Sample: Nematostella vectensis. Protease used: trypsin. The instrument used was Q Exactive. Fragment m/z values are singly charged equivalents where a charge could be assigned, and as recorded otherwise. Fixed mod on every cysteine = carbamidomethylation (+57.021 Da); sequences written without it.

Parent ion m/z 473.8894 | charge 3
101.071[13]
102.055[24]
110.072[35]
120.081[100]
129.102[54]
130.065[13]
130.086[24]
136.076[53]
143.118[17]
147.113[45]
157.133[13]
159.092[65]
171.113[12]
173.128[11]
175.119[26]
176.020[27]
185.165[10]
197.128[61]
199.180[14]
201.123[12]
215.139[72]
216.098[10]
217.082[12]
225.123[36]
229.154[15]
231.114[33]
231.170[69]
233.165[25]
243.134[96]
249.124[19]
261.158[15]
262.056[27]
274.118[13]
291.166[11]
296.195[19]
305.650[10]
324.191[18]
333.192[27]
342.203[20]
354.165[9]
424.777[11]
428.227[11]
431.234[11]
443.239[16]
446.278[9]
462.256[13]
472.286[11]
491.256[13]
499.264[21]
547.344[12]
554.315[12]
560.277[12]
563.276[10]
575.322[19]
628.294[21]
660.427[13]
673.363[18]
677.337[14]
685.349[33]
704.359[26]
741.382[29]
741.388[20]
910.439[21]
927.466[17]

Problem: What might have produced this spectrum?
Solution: EFTDWLEAHGSK, probability 99%

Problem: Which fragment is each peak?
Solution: 147.113 [y1] | 291.166 [y3] | 428.227 [y4] | 499.264 [y5] | 741.388 [y7] | 927.466 [y8] | 129.102 [y1-H2O] | 130.086 [y1-NH3] | 305.650 [y6-H2O++] | 910.439 [y8-NH3] | 102.055 [a1] | 249.124 [a2] | 110.072 [imm H] | 120.081 [imm F] | 159.092 [imm W]

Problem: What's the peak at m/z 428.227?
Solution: At m/z 428.227 the ion is y4, which denotes the last 4 residues (HGSK), charge 1+.